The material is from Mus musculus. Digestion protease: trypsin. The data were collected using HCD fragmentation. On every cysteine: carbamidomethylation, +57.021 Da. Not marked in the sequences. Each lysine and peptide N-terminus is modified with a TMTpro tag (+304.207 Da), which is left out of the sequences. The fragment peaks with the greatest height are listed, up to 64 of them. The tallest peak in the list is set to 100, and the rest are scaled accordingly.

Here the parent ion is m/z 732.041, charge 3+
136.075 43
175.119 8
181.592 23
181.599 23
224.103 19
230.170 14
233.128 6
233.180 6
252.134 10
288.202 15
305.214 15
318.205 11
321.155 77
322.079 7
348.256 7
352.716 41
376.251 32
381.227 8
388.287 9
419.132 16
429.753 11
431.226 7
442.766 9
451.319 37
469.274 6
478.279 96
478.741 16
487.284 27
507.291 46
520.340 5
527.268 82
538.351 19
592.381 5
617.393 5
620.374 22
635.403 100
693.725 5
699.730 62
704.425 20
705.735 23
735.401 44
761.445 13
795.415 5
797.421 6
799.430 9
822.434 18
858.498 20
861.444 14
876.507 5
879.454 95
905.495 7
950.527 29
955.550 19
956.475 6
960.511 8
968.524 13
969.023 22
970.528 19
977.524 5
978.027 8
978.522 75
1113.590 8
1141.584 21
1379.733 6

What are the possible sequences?
AMLDSGVYPPGS[+79.9663]PSK (very high, 99%)

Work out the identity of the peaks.
m/z 136.075: immonium Y
m/z 252.134: int(PPG)
m/z 305.214: whole tag
m/z 318.205: y3^2
m/z 322.079: int(PGS[+79.9663])
m/z 348.256: a1
m/z 352.716: y4-98^2
m/z 376.251: b1
m/z 381.227: y5-98^2
m/z 419.132: int(PPGS[+79.9663])
m/z 429.753: y6-98^2
m/z 451.319: y1
m/z 478.279: y7-98^2
m/z 478.741: y6^2
m/z 507.291: b2
m/z 520.340: y2-18
m/z 527.268: y7^2
m/z 538.351: y2
m/z 592.381: a3
m/z 617.393: y3-18
m/z 620.374: b3
m/z 635.403: y3
m/z 704.425: y4-98
m/z 735.401: b4
m/z 761.445: y5-98
m/z 822.434: b5
m/z 858.498: y6-98
m/z 861.444: b6-18
m/z 879.454: b6
m/z 950.527: a7
m/z 955.550: y7-98
m/z 956.475: y6
m/z 960.511: b7-18
m/z 978.522: b7
m/z 1113.590: a8
m/z 1141.584: b8

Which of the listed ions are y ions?
y1, y2, y3, y6 and y7.

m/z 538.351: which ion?
The ion observed at m/z 538.351 is y2. It represents the last 2 residues (SK), charge 1+.

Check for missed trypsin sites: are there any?
Missed sites: 0.